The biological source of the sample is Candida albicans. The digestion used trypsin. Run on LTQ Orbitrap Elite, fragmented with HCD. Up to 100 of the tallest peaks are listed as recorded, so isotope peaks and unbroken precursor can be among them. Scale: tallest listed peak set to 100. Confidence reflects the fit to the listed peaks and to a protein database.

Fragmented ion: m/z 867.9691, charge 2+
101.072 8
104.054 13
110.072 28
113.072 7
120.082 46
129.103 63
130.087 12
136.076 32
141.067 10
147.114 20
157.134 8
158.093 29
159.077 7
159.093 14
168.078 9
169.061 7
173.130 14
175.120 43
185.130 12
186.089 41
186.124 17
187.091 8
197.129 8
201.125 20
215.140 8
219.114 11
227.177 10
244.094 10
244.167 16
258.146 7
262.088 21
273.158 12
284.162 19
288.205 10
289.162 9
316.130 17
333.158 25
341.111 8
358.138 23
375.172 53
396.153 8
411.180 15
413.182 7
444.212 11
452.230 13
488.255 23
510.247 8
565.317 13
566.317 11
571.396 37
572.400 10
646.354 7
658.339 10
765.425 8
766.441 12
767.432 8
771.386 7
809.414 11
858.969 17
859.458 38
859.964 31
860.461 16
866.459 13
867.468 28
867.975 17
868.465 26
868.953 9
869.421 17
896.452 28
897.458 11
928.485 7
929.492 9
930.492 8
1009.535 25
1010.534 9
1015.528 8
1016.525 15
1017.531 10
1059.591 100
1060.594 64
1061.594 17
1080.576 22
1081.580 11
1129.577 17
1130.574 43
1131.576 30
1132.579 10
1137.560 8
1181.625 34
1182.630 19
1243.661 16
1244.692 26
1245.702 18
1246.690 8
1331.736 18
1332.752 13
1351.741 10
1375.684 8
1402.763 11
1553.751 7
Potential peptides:
  QGFASGKPFEDIGLIR, probability 0.99
Modified residues: none
Theoretical neutral mass: 1733.9101 Da
Mass error: +7.8 ppm
Intensity explained: 34%
Bonds covered: 7 of 15
Species: Candida albicans
Precursor neutral mass: 1733.924 Da
Order not fixed by the main ion series: Q1-G2, S5-K7, P8-D11, I12-L14
Assignments: y1 (175.120); y2 (288.205); y5 (571.396); y9 (1059.591); y12 (1331.736); b2 (186.089); b3 (333.158); b2-H2O (168.078); b2-NH3 (169.061); b3-NH3 (316.130); b7-H2O (658.339); a1 (101.072); a2 (158.093); precursor-H2O 2+ (858.969); precursor-NH3 2+ (859.458); internal-SGK (273.158); immonium F (120.082); b2 13C (187.091); y5 13C (572.400); precursor-NH3 2+ 13C (859.964); precursor-NH3 2+ 13C2 (860.461); y9 13C (1060.594); y9 13C2 (1061.594)